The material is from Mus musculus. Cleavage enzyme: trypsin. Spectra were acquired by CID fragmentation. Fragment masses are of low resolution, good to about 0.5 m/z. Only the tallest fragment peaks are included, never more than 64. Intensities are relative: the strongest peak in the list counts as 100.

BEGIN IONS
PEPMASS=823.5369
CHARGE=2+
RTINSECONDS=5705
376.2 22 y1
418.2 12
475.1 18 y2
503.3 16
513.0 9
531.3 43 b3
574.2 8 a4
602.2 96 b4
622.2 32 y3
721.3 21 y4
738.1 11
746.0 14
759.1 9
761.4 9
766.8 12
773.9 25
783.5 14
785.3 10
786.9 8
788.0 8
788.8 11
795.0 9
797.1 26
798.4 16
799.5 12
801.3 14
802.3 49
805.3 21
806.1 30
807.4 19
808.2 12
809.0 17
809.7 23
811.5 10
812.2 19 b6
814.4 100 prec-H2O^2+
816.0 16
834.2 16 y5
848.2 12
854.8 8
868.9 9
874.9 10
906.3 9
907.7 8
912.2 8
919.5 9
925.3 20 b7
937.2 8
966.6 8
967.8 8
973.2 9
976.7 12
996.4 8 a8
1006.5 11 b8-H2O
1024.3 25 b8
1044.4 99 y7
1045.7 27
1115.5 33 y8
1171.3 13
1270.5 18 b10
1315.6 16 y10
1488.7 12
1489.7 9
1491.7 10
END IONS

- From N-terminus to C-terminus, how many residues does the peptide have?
  Number of residues: 11.

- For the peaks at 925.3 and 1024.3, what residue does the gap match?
  The spacing of 99.0 matches valine (V), whose residue mass is 99.1.

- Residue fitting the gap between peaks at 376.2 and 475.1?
  Gap of 98.9 observed, consistent with residue mass 99.1 for valine (V).

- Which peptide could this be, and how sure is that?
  {"(+229.16)-TSLAPIIVFVK(+229.16)": "99%"}

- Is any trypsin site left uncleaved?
  None were missed.

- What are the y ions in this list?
  y1, y2, y3, y4, y5, y7, y8 and y10.

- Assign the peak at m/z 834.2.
  m/z 834.2 is assigned as y5, that is, the last 5 residues (IVFVK), charge 1+.